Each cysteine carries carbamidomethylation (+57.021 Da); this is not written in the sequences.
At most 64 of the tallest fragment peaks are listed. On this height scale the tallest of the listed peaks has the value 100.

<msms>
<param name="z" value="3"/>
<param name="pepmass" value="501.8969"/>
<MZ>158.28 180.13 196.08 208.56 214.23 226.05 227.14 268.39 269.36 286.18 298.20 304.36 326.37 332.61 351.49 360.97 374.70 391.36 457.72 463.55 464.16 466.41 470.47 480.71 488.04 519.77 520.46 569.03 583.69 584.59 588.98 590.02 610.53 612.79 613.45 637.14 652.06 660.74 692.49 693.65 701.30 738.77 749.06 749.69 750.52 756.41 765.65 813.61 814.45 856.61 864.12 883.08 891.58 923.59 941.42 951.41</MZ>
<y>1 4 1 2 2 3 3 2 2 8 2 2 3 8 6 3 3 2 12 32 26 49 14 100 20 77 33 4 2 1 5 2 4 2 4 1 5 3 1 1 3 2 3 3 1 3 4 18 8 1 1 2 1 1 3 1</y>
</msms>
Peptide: DGRHPQGE[Methyl]QM[Oxidation]YR
Reliability: 0.90
Not ruled out: none
Elemental formula: C61H94N22O21S
Theoretical neutral mass: 1502.6685 Da
Intensity explained: 34%
Bonds covered: 5 of 11
Peak labels:
m/z 457.72: y11-H2O(3+)
m/z 466.41: b4
m/z 519.77: y8(2+)
m/z 613.45: y4
m/z 756.41: y5
m/z 813.61: y6
m/z 814.45: y6 iso1
m/z 891.58: b8
m/z 941.42: y7

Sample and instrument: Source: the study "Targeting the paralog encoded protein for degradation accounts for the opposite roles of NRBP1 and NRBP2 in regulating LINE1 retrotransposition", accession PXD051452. Sampled organism(s): Homo sapiens. Conditions of this sample: strain: MCF-7; material: cells; extract: immunoprecipitate, in-gel trypsin digest. The peptides result from digestion with trypsin. Fragment m/z values are accurate only to about 0.5.